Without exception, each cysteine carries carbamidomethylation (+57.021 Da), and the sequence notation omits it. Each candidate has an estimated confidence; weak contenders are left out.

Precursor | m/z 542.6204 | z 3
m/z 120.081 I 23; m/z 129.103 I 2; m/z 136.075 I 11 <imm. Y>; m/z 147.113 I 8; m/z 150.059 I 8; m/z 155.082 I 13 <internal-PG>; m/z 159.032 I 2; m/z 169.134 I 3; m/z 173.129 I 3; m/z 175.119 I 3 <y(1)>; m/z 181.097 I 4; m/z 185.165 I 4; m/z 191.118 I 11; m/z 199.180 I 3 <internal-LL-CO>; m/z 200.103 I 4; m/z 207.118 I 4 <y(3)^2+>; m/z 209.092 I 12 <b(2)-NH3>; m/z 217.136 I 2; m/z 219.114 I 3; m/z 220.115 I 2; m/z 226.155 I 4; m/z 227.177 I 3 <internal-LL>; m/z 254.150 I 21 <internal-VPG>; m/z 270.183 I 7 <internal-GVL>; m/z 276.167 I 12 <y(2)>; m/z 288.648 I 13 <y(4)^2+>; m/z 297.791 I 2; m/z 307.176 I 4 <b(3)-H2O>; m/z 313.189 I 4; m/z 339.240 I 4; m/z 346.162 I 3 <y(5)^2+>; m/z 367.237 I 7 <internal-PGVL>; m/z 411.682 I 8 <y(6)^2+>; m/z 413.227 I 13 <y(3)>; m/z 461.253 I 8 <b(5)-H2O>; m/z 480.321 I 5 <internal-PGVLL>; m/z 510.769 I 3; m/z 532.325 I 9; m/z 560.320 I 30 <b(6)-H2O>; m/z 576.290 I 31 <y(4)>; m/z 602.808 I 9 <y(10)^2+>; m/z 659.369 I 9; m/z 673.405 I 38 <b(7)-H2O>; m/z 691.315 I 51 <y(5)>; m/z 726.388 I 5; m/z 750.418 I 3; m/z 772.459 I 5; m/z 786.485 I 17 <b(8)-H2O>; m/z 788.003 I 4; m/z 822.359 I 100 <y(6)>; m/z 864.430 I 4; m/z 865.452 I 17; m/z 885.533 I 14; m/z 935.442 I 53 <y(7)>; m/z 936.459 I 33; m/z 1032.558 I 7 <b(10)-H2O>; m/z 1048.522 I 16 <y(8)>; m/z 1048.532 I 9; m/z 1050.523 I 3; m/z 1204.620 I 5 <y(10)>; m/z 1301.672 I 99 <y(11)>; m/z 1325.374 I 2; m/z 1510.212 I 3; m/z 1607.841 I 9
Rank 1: QPVPGVLLMDYHTR, confident
Modified residues: none
Elemental formula: C73H116N20O20S
Calculated monoisotopic mass: 1624.8395 Da
Explained intensity: 73%
Cleavages seen: 10 of 13
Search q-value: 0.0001
Source protein: Double-stranded RNA-binding protein Staufen homolog 2 (LOC113496517, A0A7E5VTG6)
Protein positions: 644-657
Precursor neutral mass: 1624.839 Da
Order taken from the database: Q1-V3, G5-V6

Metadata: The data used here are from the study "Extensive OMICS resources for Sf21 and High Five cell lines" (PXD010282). The study covers Spodoptera frugiperda and Trichoplusia ni. The sample was digested using trypsin. The peak lists were processed by MaxQuant, which moves fragments of known charge to their 1+ m/z.